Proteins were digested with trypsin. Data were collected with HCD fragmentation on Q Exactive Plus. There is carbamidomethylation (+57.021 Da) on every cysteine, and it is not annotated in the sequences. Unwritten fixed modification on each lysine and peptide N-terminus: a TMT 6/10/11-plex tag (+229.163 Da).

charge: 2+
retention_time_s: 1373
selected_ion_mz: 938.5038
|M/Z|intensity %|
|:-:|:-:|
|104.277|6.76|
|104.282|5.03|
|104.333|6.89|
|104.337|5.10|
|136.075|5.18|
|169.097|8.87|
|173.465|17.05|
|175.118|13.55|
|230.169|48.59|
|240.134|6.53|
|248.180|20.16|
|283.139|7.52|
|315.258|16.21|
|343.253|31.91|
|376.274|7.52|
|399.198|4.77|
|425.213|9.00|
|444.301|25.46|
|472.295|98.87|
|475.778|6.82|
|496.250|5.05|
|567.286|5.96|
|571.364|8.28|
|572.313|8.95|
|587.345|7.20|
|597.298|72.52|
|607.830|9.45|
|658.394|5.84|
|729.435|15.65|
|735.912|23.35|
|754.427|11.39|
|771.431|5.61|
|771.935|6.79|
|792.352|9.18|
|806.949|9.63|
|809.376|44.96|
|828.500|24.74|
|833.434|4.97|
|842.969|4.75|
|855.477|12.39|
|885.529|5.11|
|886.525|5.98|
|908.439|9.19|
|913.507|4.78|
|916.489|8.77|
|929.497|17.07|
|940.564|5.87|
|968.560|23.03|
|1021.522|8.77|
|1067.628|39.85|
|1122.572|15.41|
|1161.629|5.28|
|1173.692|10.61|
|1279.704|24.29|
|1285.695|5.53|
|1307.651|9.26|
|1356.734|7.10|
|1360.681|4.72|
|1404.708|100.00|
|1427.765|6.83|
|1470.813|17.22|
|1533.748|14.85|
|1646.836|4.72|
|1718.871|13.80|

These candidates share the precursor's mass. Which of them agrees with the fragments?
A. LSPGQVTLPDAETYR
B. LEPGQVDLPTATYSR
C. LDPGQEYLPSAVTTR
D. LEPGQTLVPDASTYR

Option D: LEPGQTLVPDASTYR. In terms of matched b and y ions, the counts are 3 for A, 11 for B, 3 for C and 16 for D.

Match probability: 99%
Peak assignments:
136.075 → Imm-Y
175.118 → y1
230.169 → tag ion
283.139 → internal PGQ
315.258 → a1
343.253 → b1
444.301 → a2
472.295 → b2
597.298 → y5
754.427 → b5
792.352 → y7-17
809.376 → y7
855.477 → b6
908.439 → y8
929.497 → prec-18^2
940.564 → a7
968.560 → b7
1021.522 → y9
1067.628 → b8
1122.572 → y10
1279.704 → b10
1307.651 → y12
1404.708 → y13
1533.748 → y14